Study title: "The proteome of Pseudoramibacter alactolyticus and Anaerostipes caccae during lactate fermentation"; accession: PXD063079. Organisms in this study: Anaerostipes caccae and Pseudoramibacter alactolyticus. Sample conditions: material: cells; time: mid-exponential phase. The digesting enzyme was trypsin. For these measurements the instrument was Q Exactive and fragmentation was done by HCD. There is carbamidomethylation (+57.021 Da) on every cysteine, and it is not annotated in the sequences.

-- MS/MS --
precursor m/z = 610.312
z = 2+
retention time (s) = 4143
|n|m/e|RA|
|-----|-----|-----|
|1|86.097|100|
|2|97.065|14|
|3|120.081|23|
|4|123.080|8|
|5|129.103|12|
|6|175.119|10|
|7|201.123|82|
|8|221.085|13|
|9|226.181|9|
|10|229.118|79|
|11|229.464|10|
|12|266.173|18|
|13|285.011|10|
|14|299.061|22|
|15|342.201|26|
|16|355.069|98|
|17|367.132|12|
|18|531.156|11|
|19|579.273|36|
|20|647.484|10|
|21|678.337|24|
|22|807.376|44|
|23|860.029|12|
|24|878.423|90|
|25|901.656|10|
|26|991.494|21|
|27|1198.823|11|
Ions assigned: 175.12 is y1+; 579.27 is y5+; 678.34 is y6+; 807.38 is y7+; 878.42 is y8+; 991.49 is y9+; 229.12 is b2+; 342.20 is b3+; 201.12 is a2+; 86.10 is immonium L/I
Best candidate: DLLAEVAAMMR
Certainty: confident, 99%
Also possible: n/a
Mods: none | Formula: C51H90N14O16S2 | Calculated mass: 1218.6101 Da | Matched intensity: 63% | Bonds covered: 6 of 10 | Species: Pseudoramibacter alactolyticus